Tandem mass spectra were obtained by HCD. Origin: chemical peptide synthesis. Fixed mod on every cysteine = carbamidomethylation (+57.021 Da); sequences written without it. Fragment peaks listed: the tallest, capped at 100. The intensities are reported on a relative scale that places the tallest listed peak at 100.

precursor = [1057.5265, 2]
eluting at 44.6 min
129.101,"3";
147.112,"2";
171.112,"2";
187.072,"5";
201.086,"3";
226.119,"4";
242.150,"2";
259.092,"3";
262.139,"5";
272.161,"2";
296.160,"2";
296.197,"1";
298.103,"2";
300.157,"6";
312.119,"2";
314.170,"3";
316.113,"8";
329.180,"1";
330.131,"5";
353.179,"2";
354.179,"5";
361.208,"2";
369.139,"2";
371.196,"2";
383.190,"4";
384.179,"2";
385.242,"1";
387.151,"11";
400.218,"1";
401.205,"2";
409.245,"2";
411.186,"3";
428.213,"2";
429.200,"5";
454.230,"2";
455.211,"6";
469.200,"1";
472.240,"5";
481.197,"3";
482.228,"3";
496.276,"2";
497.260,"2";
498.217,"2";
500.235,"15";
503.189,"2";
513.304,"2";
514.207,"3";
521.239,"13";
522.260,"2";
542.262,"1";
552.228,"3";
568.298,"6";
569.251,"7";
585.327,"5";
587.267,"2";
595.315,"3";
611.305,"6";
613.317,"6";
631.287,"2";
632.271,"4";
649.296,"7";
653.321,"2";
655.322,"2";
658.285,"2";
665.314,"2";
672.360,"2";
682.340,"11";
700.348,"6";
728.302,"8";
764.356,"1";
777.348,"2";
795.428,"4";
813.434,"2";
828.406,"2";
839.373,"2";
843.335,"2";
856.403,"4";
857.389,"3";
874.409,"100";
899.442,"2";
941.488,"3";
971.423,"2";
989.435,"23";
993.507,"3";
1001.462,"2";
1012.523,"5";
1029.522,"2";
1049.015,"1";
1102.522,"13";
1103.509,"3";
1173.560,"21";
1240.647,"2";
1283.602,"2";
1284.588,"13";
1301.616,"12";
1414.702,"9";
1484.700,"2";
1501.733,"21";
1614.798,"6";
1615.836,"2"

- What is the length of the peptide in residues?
  Length: 19 residues.

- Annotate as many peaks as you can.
  147.112 -> y1; 262.139 -> y2; 361.208 -> y3; 521.239 -> y4; 649.296 -> y5; 777.348 -> y6; 874.409 -> y7; 989.435 -> y8; 1102.522 -> y9; 1173.560 -> y10; 1301.616 -> y11; 1414.702 -> y12; 1501.733 -> y13; 1614.798 -> y14; 171.112 -> b2; 300.157 -> b3; 429.200 -> b4; 500.235 -> b5; 613.317 -> b6; 700.348 -> b7; 813.434 -> b8; 941.488 -> b9; 1012.523 -> b10; 1240.647 -> b12; 129.101 -> y1-H2O; 631.287 -> y5-H2O; 632.271 -> y5-NH3; 856.403 -> y7-H2O; 857.389 -> y7-NH3; 971.423 -> y8-H2O; 1283.602 -> y11-H2O; 1284.588 -> y11-NH3; 1484.700 -> y13-NH3; 899.442 -> y16-NH3(2+); 411.186 -> b4-H2O; 482.228 -> b5-H2O; 595.315 -> b6-H2O; 682.340 -> b7-H2O; 795.428 -> b8-H2O; 272.161 -> a3; 401.205 -> a4; 472.240 -> a5; 585.327 -> a6; 672.360 -> a7; 1049.015 -> p-NH3(2+); 187.072 -> int(GE); 201.086 -> int(EA); 226.119 -> int(PQ); 242.150 -> int(LQ); 259.092 -> int(EE); 296.160 -> int(EAL-H2O); 298.103 -> int(GEE-H2O); 312.119 -> int(EEA-H2O); 314.170 -> int(EAL); 316.113 -> int(GEE); 329.180 -> int(SLQ); 330.131 -> int(EEA); 354.179 -> int(PQQ); 385.242 -> int(ALSL); 387.151 -> int(GEEA); 400.218 -> int(SLQA); 428.213 -> int(QALD); 454.230 -> int(LDPQ); 503.189 -> int(QCVD); 514.207 -> int(PQQC); 728.302 -> int(PQQCVD)

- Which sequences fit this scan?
  LGEEALSLQALDPQQCVDK
How sure: confident